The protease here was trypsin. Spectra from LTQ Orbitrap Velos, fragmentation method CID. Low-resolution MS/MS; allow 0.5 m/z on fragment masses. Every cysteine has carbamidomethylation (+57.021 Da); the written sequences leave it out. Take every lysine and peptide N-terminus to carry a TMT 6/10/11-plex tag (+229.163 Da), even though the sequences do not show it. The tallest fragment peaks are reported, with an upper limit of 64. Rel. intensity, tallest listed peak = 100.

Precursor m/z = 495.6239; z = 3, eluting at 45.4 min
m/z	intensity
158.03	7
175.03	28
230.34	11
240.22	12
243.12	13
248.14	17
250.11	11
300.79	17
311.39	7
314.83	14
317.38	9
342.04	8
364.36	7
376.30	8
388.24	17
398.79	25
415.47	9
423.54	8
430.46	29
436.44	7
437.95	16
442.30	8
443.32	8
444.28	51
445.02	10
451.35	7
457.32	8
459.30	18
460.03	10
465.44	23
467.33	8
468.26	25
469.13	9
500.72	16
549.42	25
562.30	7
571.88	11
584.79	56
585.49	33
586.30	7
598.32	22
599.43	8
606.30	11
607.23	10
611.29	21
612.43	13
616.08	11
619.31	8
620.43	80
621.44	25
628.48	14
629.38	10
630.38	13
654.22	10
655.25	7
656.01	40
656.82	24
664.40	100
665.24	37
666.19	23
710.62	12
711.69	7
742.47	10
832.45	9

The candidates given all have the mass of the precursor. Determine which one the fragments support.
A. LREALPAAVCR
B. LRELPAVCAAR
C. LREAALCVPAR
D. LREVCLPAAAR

Best fit: D

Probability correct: 0.99
Interpreted peaks: 158.03 y1-NH3+ | 175.03 y1+ | 243.12 y5++ | 250.11 b2++ | 314.83 b3++ | 364.36 b4++ | 388.24 y4+ | 444.28 b5++ | 500.72 b6++ | 549.42 b7++ | 571.88 y10++ | 584.79 b8++ | 598.32 y6+ | 599.43 y6+ isotope | 611.29 b3-NH3+ or b9-H2O++ | 620.43 b9++ | 628.48 b3+ | 656.01 b10++